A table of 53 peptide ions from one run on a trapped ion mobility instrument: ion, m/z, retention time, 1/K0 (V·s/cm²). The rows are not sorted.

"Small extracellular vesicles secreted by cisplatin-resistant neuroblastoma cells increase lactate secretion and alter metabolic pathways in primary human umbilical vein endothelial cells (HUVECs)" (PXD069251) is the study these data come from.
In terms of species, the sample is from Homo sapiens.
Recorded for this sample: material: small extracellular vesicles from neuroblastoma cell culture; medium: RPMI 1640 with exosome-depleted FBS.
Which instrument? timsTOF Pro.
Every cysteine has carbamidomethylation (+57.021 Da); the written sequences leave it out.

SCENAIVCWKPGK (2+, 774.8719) RT 22.9 min; 1/K0 = 1.029
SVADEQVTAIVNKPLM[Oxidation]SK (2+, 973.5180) RT 29.0 min; 1/K0 = 1.219
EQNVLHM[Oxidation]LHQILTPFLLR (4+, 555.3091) RT 52.3 min; 1/K0 = 0.907
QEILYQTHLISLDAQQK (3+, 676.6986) RT 45.8 min; 1/K0 = 0.968
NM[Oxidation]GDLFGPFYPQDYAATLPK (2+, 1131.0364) RT 49.8 min; 1/K0 = 1.219
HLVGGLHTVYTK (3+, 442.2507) RT 15.4 min; 1/K0 = 0.792
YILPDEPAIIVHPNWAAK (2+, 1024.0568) RT 42.8 min; 1/K0 = 1.198
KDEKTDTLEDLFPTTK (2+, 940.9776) RT 31.7 min; 1/K0 = 1.107
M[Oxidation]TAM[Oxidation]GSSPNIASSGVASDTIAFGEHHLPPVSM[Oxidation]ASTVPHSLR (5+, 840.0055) RT 37.3 min; 1/K0 = 1.074
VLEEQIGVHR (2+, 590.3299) RT 16.8 min; 1/K0 = 0.891
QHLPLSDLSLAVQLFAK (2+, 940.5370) RT 54.0 min; 1/K0 = 1.155
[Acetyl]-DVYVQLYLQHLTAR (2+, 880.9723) RT 49.2 min; 1/K0 = 1.145
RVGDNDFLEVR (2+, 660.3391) RT 24.5 min; 1/K0 = 0.950
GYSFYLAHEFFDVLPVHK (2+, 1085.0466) RT 50.1 min; 1/K0 = 1.281
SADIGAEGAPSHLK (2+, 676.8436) RT 14.3 min; 1/K0 = 1.006
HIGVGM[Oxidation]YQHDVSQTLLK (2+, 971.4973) RT 25.5 min; 1/K0 = 1.230
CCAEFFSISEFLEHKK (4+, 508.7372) RT 41.9 min; 1/K0 = 0.760
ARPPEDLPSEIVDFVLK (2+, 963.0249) RT 53.5 min; 1/K0 = 1.198
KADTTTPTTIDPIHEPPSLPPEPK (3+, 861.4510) RT 30.1 min; 1/K0 = 0.947
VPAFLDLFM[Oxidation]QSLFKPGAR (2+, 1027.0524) RT 55.9 min; 1/K0 = 1.284
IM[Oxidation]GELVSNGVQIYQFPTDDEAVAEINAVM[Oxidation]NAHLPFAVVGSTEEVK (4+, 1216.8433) RT 57.5 min; 1/K0 = 1.230
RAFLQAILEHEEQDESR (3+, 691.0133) RT 32.9 min; 1/K0 = 0.928
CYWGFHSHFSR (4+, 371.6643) RT 21.2 min; 1/K0 = 0.716
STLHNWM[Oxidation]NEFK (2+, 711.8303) RT 22.7 min; 1/K0 = 0.987
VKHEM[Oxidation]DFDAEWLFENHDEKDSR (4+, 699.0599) RT 28.7 min; 1/K0 = 0.886
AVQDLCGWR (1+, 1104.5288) RT 24.6 min; 1/K0 = 1.415
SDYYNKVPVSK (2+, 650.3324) RT 14.7 min; 1/K0 = 0.948
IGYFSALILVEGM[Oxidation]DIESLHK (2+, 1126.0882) RT 53.8 min; 1/K0 = 1.355
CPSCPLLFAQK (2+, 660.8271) RT 30.6 min; 1/K0 = 0.942
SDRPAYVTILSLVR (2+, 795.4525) RT 45.0 min; 1/K0 = 1.059
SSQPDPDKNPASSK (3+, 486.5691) RT 8.0 min; 1/K0 = 0.711
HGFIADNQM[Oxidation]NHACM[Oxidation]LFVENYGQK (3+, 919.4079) RT 28.3 min; 1/K0 = 0.982
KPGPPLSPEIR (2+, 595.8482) RT 18.1 min; 1/K0 = 0.910
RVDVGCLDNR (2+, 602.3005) RT 14.5 min; 1/K0 = 0.902
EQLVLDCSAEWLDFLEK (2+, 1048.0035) RT 58.5 min; 1/K0 = 1.165
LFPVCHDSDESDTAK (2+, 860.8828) RT 17.4 min; 1/K0 = 1.113
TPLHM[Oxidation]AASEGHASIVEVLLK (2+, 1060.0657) RT 33.8 min; 1/K0 = 1.265
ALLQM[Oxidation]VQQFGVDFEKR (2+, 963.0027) RT 41.6 min; 1/K0 = 1.172
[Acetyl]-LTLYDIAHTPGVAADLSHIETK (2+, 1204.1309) RT 44.3 min; 1/K0 = 1.300
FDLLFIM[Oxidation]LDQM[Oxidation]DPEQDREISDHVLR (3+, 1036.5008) RT 49.3 min; 1/K0 = 1.054
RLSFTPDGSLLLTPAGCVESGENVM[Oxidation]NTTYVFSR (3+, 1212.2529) RT 47.3 min; 1/K0 = 1.107
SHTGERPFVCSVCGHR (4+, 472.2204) RT 10.9 min; 1/K0 = 0.779
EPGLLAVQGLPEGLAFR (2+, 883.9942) RT 50.7 min; 1/K0 = 1.108
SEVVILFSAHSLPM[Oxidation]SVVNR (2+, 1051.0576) RT 41.2 min; 1/K0 = 1.286
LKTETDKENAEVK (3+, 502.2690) RT 7.9 min; 1/K0 = 0.789
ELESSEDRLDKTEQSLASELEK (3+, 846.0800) RT 34.8 min; 1/K0 = 0.958
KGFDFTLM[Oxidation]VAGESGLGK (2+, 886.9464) RT 38.1 min; 1/K0 = 1.091
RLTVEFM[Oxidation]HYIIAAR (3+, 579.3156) RT 31.3 min; 1/K0 = 0.879
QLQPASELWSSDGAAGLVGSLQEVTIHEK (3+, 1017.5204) RT 50.9 min; 1/K0 = 1.204
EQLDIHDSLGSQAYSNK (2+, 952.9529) RT 24.0 min; 1/K0 = 1.116
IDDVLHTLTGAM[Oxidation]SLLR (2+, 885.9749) RT 45.3 min; 1/K0 = 1.112
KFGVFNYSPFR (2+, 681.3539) RT 36.5 min; 1/K0 = 0.969
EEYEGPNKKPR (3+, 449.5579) RT 8.9 min; 1/K0 = 0.730